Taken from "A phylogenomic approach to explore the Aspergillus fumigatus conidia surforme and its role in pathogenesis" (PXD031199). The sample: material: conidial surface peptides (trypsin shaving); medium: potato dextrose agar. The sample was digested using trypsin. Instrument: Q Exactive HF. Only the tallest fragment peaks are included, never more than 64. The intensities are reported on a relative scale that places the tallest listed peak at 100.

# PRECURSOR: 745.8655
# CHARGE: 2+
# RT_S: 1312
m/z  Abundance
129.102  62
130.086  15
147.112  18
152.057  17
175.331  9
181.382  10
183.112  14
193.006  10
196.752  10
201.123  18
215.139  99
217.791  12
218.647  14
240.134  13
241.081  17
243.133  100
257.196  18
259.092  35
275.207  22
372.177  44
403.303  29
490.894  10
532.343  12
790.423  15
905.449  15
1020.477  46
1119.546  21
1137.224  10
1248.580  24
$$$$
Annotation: y1-H2O = 129.102, y1-NH3 = 130.086, y1 = 147.112, a2 = 215.139, internal EE-H2O = 241.081, b2 = 243.133, y2-H2O = 257.196, internal EE = 259.092, y2 = 275.207, b3 = 372.177, y3 = 403.303, y4 = 532.343, y6 = 790.423, y7 = 905.449, y8 = 1020.477, y9 = 1119.546, y10 = 1248.580
Top candidate: IEEVDDEEEKKK
Match confidence: very high
Formula: C62H103N15O27
Theoretical neutral mass: 1489.7148 Da
Precursor error: +1.1 ppm
Backbone bonds with an ion: 9 of 11
Protein match: Heat shock protein 90 (ALT_6324, A0AAN4PLP3)
Residues: 237-248